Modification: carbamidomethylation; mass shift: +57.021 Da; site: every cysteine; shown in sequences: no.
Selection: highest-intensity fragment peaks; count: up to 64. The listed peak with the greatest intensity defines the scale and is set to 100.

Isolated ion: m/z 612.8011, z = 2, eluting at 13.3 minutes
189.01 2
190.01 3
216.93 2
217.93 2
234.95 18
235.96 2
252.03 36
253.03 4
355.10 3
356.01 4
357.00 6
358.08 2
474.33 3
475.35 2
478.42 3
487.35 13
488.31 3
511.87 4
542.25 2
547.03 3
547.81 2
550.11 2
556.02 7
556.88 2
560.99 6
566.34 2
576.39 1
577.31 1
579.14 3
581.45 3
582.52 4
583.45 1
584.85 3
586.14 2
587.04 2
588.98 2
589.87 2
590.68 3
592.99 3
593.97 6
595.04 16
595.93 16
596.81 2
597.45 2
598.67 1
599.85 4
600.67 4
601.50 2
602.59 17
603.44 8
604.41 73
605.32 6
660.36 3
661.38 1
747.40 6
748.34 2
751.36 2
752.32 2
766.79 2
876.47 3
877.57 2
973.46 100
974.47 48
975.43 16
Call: NHPESGEVTVR, probability 99%
Calculated mass: 1223.5895 Da
Mass error: -1.5 ppm
Bond coverage: 6 of 10
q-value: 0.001
Source protein: Histone acetyltransferase p300 (EP300, Q09472)
Measured neutral mass: 1223.588 Da
Order taken from the database: G6-E7, V8-R11
Annotation:
b2-NH3 234.95
b2 252.03
y4 474.33
y9^2+ 487.35
y10^2+ 556.02
y6 660.36
y6 isotope 661.38
y7 747.40
y7 isotope 748.34
b7 751.36
y8 876.47
y8 isotope 877.57
y9 973.46
y9 isotope 974.47

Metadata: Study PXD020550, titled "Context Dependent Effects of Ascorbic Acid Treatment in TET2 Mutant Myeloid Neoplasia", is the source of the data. Sample organism: Homo sapiens. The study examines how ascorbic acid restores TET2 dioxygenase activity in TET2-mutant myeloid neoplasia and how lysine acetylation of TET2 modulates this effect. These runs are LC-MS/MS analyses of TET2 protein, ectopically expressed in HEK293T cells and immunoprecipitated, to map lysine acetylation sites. TET2 band excised from SDS-PAGE gel, destained, in-gel digested; LC-MS/MS on LTQ Orbitrap Elite; searched in Proteome Discoverer for lysine acetylation, label-free quantification of peptide peak areas. Protease: trypsin. Data were collected with CID fragmentation on LTQ Orbitrap Elite. Expect fragment mass errors of up to 0.5 m/z.